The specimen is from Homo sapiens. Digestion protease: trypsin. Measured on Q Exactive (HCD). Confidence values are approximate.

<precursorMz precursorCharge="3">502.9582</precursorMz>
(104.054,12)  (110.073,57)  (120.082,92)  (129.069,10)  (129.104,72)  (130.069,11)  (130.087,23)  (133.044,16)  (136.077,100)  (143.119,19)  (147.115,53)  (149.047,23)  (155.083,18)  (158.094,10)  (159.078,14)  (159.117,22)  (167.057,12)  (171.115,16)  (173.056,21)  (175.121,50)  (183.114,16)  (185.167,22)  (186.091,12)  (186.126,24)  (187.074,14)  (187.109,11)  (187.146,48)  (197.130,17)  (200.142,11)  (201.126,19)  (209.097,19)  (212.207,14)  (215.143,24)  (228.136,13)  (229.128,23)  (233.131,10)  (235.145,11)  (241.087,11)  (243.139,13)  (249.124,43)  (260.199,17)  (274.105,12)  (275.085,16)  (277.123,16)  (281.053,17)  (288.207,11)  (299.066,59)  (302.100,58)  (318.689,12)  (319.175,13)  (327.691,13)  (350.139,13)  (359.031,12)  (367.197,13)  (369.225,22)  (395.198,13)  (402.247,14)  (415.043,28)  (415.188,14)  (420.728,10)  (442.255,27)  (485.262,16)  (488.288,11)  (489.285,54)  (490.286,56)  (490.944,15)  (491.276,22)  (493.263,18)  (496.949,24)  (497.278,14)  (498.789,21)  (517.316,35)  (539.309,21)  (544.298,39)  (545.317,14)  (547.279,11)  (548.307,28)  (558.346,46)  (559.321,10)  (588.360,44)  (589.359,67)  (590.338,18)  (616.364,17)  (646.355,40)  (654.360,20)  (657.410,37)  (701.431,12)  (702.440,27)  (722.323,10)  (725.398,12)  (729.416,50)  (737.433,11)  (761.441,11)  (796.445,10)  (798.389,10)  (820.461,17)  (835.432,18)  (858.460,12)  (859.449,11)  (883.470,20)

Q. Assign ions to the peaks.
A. 175.121 (y1) | 517.316 (y5) | 654.360 (y6) | 327.691 (y6^2+) | 725.398 (y7) | 796.445 (y8) | 883.470 (y9) | 498.789 (y10^2+) | 548.307 (y11^2+) | 158.094 (y1-17) | 229.128 (y2-17) | 318.689 (y6-18^2+) | 319.175 (y6-17^2+) | 539.309 (y11-18^2+) | 395.198 (b4-17) | 496.949 (precursor-18^3+) | 497.278 (precursor-17^3+) | 110.073 (imm. H)

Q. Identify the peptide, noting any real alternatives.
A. QPSVVLSAAHTVAAR
Estimated probability: 0.99

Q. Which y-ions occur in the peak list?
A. y1, y5, y6, y7, y8, y9, y10 and y11.

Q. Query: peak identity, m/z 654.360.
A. Ion: y6. m/z: 654.360. Corresponds to the last 6 residues (HTVAAR), charge 1+.

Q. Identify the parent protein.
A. Patatin-like phospholipase domain-containing protein 6 (PNPLA6, Q8IY17), residues 619 to 633.